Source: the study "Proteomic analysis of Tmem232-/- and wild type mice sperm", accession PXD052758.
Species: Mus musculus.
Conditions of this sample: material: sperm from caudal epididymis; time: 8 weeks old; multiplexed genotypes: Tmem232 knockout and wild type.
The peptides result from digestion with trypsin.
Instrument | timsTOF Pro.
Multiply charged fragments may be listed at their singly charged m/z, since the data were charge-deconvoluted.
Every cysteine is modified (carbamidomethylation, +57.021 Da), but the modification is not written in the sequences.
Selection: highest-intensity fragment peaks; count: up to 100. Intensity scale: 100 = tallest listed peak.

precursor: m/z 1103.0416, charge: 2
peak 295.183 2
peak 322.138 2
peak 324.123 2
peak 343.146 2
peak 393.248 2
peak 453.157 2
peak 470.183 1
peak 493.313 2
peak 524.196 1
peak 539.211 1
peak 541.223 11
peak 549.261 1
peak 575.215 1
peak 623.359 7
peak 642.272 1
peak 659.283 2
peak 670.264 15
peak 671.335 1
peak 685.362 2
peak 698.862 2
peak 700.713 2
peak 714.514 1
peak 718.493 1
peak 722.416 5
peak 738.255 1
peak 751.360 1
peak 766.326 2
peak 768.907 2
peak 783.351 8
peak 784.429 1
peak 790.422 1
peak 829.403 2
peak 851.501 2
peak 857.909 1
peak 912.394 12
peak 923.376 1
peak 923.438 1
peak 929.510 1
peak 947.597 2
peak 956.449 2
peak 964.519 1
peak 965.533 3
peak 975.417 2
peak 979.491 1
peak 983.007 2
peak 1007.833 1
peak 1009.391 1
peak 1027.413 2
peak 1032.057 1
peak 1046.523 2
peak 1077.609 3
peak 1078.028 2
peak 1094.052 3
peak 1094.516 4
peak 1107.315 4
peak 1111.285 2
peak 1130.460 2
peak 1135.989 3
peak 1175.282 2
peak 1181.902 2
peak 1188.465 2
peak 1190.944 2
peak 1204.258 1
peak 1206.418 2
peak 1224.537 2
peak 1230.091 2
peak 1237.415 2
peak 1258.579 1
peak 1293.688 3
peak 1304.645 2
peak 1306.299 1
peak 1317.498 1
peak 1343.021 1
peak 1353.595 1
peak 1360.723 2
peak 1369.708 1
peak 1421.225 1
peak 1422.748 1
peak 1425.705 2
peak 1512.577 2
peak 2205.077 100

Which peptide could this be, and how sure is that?
NPEEAELEDTLNQVMVVFK - 99%

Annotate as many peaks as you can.
393.248 y3, 623.359 y5, 722.416 y6, 964.519 y8, 1077.609 y9, 1293.688 y11, 1422.748 y12, 470.183 b4, 541.223 b5, 670.264 b6, 783.351 b7, 912.394 b8, 1027.413 b9, 324.123 b3-17, 453.157 b4-17, 524.196 b5-17, 766.326 b7-17, 1009.391 b9-18, 1224.537 b11-17, 642.272 a6, 1094.052 precursor-18^2+, 1094.516 precursor-17^2+, 2205.077 precursor

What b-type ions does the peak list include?
b4, b5, b6, b7, b8 and b9.

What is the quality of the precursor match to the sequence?
The m/z should be 1103.0408 in theory, so the error is +0.7 ppm.